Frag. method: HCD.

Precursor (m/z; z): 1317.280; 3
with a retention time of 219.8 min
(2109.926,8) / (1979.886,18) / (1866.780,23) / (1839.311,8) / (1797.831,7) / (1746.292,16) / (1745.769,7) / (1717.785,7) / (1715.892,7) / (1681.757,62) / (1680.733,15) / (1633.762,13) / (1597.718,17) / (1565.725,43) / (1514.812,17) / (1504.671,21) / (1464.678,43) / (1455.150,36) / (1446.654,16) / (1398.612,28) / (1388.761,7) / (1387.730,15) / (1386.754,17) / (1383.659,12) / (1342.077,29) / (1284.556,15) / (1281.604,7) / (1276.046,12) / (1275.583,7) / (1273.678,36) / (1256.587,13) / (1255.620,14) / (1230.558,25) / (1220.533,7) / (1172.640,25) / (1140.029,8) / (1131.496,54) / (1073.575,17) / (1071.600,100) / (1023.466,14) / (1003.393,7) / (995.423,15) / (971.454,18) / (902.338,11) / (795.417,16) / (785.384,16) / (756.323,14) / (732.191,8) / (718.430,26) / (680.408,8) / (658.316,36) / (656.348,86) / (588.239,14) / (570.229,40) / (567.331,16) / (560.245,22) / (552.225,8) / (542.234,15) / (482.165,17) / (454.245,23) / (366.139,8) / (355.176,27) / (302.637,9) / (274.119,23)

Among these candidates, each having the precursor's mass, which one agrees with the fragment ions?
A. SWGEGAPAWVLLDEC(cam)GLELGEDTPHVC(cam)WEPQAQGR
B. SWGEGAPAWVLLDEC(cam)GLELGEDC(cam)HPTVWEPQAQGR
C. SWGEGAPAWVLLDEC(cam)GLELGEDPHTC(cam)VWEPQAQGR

A. Series b and y, matched ions: 20 for A, 17 for B and 18 for C.

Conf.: 0.99
Marked peaks:
274.12  b2
355.18  int. PAW
454.25  int. PAWV
560.25  a6
570.23  b6-H2O
588.24  b6
656.35  y6
680.41  int. PAWVLL
756.32  b8
785.38  y7
971.45  y8
1023.47  b10-H2O
1131.50  y9
1140.03  y20++
1230.56  y10
1275.58  y22-H2O++
1276.05  y22-NH3++
1284.56  y22++
1342.08  y23++
1398.61  y24++
1446.65  y12-H2O
1455.15  y25++
1464.68  y12
1504.67  y26++
1565.73  y13
1597.72  y27++
1680.73  y14
1681.76  y29++
1745.77  y31++
1866.78  y16
1979.89  y17
Likely also present: DAVEEGDWTATVVDQQDC(cam)TLSLQLTTPANAPIGLYR, charge 3, m/z 1316.65; its peaks: b9 1003.39, y11 1172.64, y12 1273.68, y14 1514.81